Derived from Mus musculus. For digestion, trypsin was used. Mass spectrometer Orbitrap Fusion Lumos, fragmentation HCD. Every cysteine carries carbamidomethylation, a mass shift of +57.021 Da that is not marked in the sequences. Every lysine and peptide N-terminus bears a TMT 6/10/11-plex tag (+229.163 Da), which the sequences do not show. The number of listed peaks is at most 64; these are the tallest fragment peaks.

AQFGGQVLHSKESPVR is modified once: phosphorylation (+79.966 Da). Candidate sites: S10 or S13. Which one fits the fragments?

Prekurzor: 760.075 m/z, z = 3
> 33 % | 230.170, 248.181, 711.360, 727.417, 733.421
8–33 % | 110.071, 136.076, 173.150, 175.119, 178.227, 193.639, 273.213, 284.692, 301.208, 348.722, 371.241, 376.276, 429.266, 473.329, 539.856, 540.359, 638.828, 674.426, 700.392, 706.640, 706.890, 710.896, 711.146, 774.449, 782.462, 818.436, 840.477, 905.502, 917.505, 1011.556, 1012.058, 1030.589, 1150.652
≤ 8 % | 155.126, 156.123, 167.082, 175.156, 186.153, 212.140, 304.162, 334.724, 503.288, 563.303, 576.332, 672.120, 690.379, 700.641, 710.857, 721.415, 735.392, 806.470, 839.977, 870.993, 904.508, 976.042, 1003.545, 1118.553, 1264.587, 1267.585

Putting the modification on S13 matches b11^2 at 806.470 and b12^2 at 870.993; putting it on S10 does not. It is on S13, making the peptide AQFGGQVLHSKES(ph)PVR.

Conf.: 98%
Marked peaks: 110.071: imm H; 175.119: y1; 230.170: cleaved tag; 273.213: a1; 301.208: b1; 371.241: y3; 429.266: b2; 576.332: b3; 690.379: b5; 727.417: p-98^3; 774.449: y12-98^2; 806.470: b11^2; 818.436: b6; 870.993: b12^2; 905.502: b13-98^2; 917.505: b7; 1030.589: b8; 1150.652: y8-98